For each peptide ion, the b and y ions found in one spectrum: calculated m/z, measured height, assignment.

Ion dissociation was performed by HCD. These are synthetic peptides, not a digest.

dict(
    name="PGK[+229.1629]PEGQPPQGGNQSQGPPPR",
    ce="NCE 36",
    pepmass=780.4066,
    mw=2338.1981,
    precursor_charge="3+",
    peaks=[(155.081, 40, "b2"), (175.119, 50, "y1"), (272.172, 30, "y2"), (369.721, 40, "b5²⁺"), (462.261, 160, "b7²⁺"), (466.277, 120, "y4"), (510.787, 120, "b8²⁺"), (512.339, 350, "b3"), (523.299, 90, "y5"), (651.357, 70, "y6"), (660.326, 280, "y13²⁺"), (708.853, 999, "y14²⁺"), (738.389, 130, "y7"), (795.456, 80, "b6"), (866.448, 80, "y8"), (923.515, 809, "b7"), (980.491, 70, "y9"), (1037.512, 100, "y10"), (1094.534, 400, "y11"), (1222.592, 240, "y12"), (1319.645, 529, "y13"), (1416.698, 300, "y14")]
)

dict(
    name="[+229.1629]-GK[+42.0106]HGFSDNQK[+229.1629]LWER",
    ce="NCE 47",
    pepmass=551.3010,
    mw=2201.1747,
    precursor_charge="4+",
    peaks=[(175.119, 480, "y1"), (287.192, 320, "b1"), (297.682, 679, "b3²⁺"), (304.162, 80, "y2"), (326.192, 519, "b4²⁺"), (399.727, 40, "b5²⁺"), (443.243, 40, "b6²⁺"), (457.297, 999, "b2"), (480.795, 50, "y5²⁺"), (490.241, 130, "y3"), (500.756, 70, "b7²⁺"), (544.824, 40, "y6²⁺"), (557.778, 40, "b8²⁺"), (594.356, 100, "b3"), (601.846, 150, "y7²⁺"), (603.325, 120, "y4"), (651.378, 70, "b4"), (659.359, 30, "y8²⁺"), (702.875, 60, "y9²⁺"), (776.409, 20, "y10²⁺"), (798.446, 10, "b5"), (804.920, 60, "y11²⁺"), (960.583, 10, "y5"), (1000.505, 10, "b7")]
)

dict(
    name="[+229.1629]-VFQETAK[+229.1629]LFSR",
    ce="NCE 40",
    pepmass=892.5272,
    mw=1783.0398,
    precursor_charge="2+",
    peaks=[(175.119, 320, "y1"), (262.151, 100, "y2"), (329.239, 999, "b1"), (409.219, 110, "y3"), (475.803, 10, "y6²⁺"), (476.307, 390, "b2"), (522.303, 140, "y4"), (526.327, 40, "y7²⁺"), (590.848, 10, "y8²⁺"), (604.366, 290, "b3"), (631.879, 220, "b7²⁺"), (654.877, 30, "y9²⁺"), (688.421, 130, "b8²⁺"), (728.411, 80, "y10²⁺"), (733.408, 270, "b4"), (761.955, 100, "b9²⁺"), (805.471, 70, "b10²⁺"), (834.456, 180, "b5"), (879.561, 80, "y5"), (905.493, 160, "b6"), (950.598, 130, "y6"), (1051.646, 310, "y7"), (1180.689, 200, "y8"), (1262.751, 80, "b7"), (1308.747, 220, "y9"), (1375.835, 30, "b8"), (1455.816, 529, "y10"), (1522.903, 20, "b9"), (1609.935, 240, "b10")]
)

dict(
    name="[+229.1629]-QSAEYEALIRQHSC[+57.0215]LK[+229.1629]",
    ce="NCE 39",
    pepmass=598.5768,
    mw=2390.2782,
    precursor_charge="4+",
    peaks=[(325.199, 22, "y3²⁺"), (358.229, 143, "b1"), (376.276, 637, "y1"), (424.247, 22, "y8³⁺"), (437.244, 22, "y5²⁺"), (445.261, 241, "b2"), (485.620, 44, "y10³⁺"), (489.360, 318, "y2"), (516.298, 384, "b3"), (528.634, 22, "y11³⁺"), (579.324, 165, "y7²⁺"), (581.639, 44, "b13³⁺"), (635.866, 307, "y8²⁺"), (645.341, 999, "b4"), (649.390, 230, "y3"), (692.408, 340, "y9²⁺"), (695.880, 132, "b10²⁺"), (727.927, 593, "y10²⁺"), (736.422, 198, "y4"), (759.909, 121, "b11²⁺"), (792.448, 241, "y11²⁺"), (808.404, 230, "b5"), (828.439, 88, "b12²⁺"), (871.955, 33, "b13²⁺"), (873.481, 33, "y5"), (873.980, 99, "y12²⁺"), (937.446, 110, "b6"), (1001.540, 33, "y6"), (1008.484, 66, "b7")]
)

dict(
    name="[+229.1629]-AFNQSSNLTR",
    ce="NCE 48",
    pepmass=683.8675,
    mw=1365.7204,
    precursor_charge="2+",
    peaks=[(175.119, 989, "y1"), (276.167, 180, "y2"), (301.207, 999, "b1"), (389.251, 100, "y3"), (448.276, 509, "b2"), (503.294, 50, "y4"), (562.319, 420, "b3"), (590.326, 60, "y5"), (677.358, 60, "y6"), (690.377, 180, "b4"), (777.409, 90, "b5"), (805.416, 30, "y7"), (864.441, 50, "b6"), (919.459, 30, "y8"), (978.484, 80, "b7"), (1066.528, 30, "y9")]
)

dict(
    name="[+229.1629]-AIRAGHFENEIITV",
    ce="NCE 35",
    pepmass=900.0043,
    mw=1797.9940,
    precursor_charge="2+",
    peaks=[(219.134, 40, "y2"), (301.207, 30, "b1"), (491.793, 30, "b7²⁺"), (556.314, 90, "b8²⁺"), (570.393, 10, "b3"), (613.336, 200, "b9²⁺"), (641.430, 10, "b4"), (677.857, 999, "b10²⁺"), (734.399, 320, "b11²⁺"), (790.941, 90, "b12²⁺"), (835.510, 20, "b6"), (841.465, 10, "b13²⁺"), (1111.621, 10, "b8"), (1354.707, 30, "b10")]
)

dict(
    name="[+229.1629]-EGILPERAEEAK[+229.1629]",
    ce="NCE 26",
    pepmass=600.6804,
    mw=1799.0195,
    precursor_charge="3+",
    peaks=[(359.213, 250, "b1"), (376.276, 250, "y1"), (447.313, 749, "y2"), (466.772, 999, "y6²⁺"), (512.803, 749, "b7²⁺"), (576.355, 749, "y3"), (579.819, 500, "y8²⁺"), (612.843, 749, "b9²⁺"), (636.361, 250, "y9²⁺"), (642.402, 999, "b4"), (677.364, 749, "b10²⁺"), (721.414, 749, "y11²⁺"), (776.435, 500, "y5"), (868.498, 250, "b6")]
)

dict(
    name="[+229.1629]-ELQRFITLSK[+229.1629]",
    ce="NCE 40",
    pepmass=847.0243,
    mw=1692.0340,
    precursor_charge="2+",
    peaks=[(359.213, 759, "b1"), (376.276, 999, "y1"), (463.308, 539, "y2"), (472.297, 410, "b2"), (547.350, 50, "y7²⁺"), (576.392, 250, "y3"), (600.355, 350, "b3"), (611.379, 40, "y8²⁺"), (615.874, 40, "b8²⁺"), (659.390, 50, "b9²⁺"), (667.922, 350, "y9²⁺"), (677.440, 549, "y4"), (756.457, 350, "b4"), (790.524, 250, "y5"), (903.525, 100, "b5"), (937.592, 340, "y6"), (1016.609, 60, "b6"), (1117.657, 100, "b7"), (1230.741, 90, "b8"), (1334.836, 130, "y9")]
)

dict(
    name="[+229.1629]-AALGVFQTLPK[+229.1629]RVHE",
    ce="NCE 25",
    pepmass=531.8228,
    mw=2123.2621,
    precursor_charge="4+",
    peaks=[(148.060, 31, "y1"), (372.244, 62, "b2"), (403.582, 31, "y8³⁺"), (446.268, 125, "y9³⁺"), (485.328, 62, "b3"), (495.291, 874, "y10³⁺"), (497.803, 656, "y6²⁺"), (528.314, 94, "y11³⁺"), (542.350, 780, "b4"), (547.321, 31, "y12³⁺"), (554.345, 281, "y7²⁺"), (604.869, 937, "y8²⁺"), (614.057, 62, "b13³⁺"), (641.418, 999, "b5"), (659.744, 62, "b14³⁺"), (668.899, 749, "y9²⁺"), (742.433, 468, "y10²⁺"), (788.487, 94, "b6")]
)

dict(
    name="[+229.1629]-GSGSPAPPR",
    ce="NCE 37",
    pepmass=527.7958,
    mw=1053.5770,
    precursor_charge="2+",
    peaks=[(175.119, 190, "y1"), (272.172, 50, "y2"), (287.192, 40, "b1"), (369.224, 140, "y3"), (374.224, 30, "b2"), (431.245, 50, "b3"), (518.277, 320, "b4"), (537.314, 130, "y5"), (615.330, 30, "b5"), (624.346, 30, "y6"), (681.368, 70, "y7"), (686.367, 999, "b6"), (768.400, 60, "y8"), (783.420, 20, "b7")]
)

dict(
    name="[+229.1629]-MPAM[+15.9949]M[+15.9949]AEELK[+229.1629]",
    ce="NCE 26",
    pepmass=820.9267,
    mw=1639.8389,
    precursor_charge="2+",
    peaks=[(361.211, 999, "b1"), (376.276, 190, "y1"), (458.263, 20, "b2"), (489.360, 170, "y2"), (529.301, 40, "b3"), (556.780, 20, "y7²⁺"), (618.402, 110, "y3"), (640.825, 549, "y9²⁺"), (676.336, 30, "b4"), (747.445, 60, "y4"), (818.482, 90, "y5"), (823.371, 20, "b5"), (894.409, 10, "b6"), (965.518, 30, "y6"), (1023.451, 30, "b7"), (1112.553, 20, "y7"), (1265.578, 60, "b9"), (1280.643, 420, "y9")]
)

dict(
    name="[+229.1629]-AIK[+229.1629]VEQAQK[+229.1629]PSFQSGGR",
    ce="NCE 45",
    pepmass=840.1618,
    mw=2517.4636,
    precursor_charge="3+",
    peaks=[(175.119, 569, "y1"), (232.140, 80, "y2"), (289.162, 120, "y3"), (301.207, 999, "b1"), (376.194, 140, "y4"), (414.291, 470, "b2"), (435.812, 80, "b4²⁺"), (500.334, 190, "b5²⁺"), (504.252, 80, "y5"), (564.363, 100, "b6²⁺"), (596.835, 40, "y9²⁺"), (599.882, 70, "b7²⁺"), (651.321, 140, "y6"), (663.911, 70, "b8²⁺"), (738.353, 110, "y7"), (760.413, 50, "y12²⁺"), (771.549, 410, "b3"), (835.406, 799, "y8"), (842.540, 110, "b9²⁺"), (870.618, 150, "b4"), (999.660, 160, "b5"), (1127.719, 130, "b6"), (1172.683, 50, "b16²⁺"), (1192.664, 90, "y9"), (1198.756, 120, "b7"), (1320.722, 60, "y10"), (1326.815, 120, "b8"), (1391.759, 90, "y11"), (1519.818, 50, "y12"), (1648.860, 60, "y13")]
)

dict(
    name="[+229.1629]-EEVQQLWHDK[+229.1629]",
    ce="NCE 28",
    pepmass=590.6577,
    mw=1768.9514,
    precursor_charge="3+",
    peaks=[(314.684, 785, "y3²⁺"), (376.276, 285, "y1"), (407.724, 357, "y4²⁺"), (464.266, 143, "y5²⁺"), (488.255, 71, "b2"), (491.303, 714, "y2"), (587.324, 285, "b3"), (628.362, 999, "y3"), (640.335, 214, "b8²⁺"), (697.849, 71, "b9²⁺"), (715.382, 214, "b4"), (814.441, 357, "y4"), (843.441, 357, "b5"), (956.525, 428, "b6"), (1142.604, 143, "b7")]
)

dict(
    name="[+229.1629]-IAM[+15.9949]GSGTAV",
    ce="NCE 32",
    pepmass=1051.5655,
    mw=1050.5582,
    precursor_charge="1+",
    peaks=[(189.123, 10, "y2"), (343.254, 999, "b1"), (414.291, 979, "b2"), (434.225, 20, "y5"), (491.246, 40, "y6"), (561.327, 270, "b3"), (618.348, 120, "b4"), (638.281, 30, "y7"), (705.380, 160, "b5"), (709.319, 50, "y8"), (762.402, 120, "b6"), (863.449, 230, "b7"), (934.487, 190, "b8")]
)